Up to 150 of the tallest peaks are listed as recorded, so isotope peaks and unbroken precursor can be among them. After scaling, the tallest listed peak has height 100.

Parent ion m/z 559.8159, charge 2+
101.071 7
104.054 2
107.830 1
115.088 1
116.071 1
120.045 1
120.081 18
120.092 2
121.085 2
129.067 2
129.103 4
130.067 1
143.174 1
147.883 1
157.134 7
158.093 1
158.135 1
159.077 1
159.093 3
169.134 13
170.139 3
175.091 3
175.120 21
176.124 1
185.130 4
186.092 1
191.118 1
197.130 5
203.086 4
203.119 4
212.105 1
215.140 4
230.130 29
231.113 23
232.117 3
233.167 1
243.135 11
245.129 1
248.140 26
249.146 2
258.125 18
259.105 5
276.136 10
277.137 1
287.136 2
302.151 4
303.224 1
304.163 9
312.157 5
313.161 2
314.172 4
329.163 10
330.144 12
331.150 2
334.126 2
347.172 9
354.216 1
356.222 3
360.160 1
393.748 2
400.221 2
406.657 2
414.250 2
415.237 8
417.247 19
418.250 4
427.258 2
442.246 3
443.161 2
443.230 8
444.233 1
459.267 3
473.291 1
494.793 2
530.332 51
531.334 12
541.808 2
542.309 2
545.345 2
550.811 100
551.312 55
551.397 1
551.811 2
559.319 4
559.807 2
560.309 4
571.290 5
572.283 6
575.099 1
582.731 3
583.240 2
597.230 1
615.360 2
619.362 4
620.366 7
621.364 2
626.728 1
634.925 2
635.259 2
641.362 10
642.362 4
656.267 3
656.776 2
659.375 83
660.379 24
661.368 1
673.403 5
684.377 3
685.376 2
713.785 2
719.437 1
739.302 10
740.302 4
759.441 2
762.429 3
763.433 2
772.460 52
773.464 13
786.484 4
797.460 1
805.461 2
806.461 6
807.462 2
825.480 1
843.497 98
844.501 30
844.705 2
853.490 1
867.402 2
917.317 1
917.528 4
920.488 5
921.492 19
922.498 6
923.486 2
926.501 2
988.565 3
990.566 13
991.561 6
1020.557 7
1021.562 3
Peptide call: QFALELLER (confidence 0.99)
Chemical formula: C51H83N13O15 | Calculated monoisotopic mass: 1117.6132 Da | Bond coverage: 8 of 8 | Protein: Aminotransferase (SAMN02745219_00355, A0A1M6B9D4) | Observed mass: 1117.617 Da
Annotation: y1 at 175.120, y2 at 304.163, y3 at 417.247, y4 at 530.332, y5 at 659.375, y6 at 772.460, y7 at 843.497, y8 at 990.566, b2 at 276.136, b3 at 347.172, y1-NH3 at 158.093, y2-NH3 at 287.136, y3-NH3 at 400.221, y5-H2O at 641.362, y7-H2O at 825.480, b2-H2O at 258.125, b2-NH3 at 259.105, b3-H2O at 329.163, b3-NH3 at 330.144, b4-H2O at 442.246, b4-NH3 at 443.230, b5-H2O at 571.290, b6-H2O at 684.377, b7-H2O at 797.460, b8-H2O at 926.501, a1 at 101.071, a2 at 248.140, p-H2O^2 at 550.811, internal AL-CO at 157.134, internal AL at 185.130, internal LE-CO at 215.140, internal LE at 243.135, internal ALE at 314.172, internal LEL at 356.222, internal ALEL at 427.258, immonium F at 120.081, immonium F M+1 at 121.085, y1 M+1 at 176.124, a2 M+1 at 249.146, b2 M+1 at 277.137, b3-NH3 M+1 at 331.150, y3 M+1 at 418.250, b4-NH3 M+1 at 444.233, y4 M+1 at 531.334, p-H2O^2 M+1 at 551.312, p-H2O^2 M+2 at 551.811, y5-H2O M+1 at 642.362, y5 M+1 at 660.379, b6-H2O M+1 at 685.376, y6 M+1 at 773.464, y7 M+1 at 844.501, y8 M+1 at 991.561

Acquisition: The biological material was derived from Desulfofundulus sp. TPOSR. Experimental condition: strain: TPOSR (DSM 110707); genome: GCF_011393055.1; material: cells; treatment: lactate (20 mM) as electron donor; time: mid-exponential phase. Digestion enzyme: trypsin. How were the spectra acquired? On Orbitrap Exploris 480, using HCD.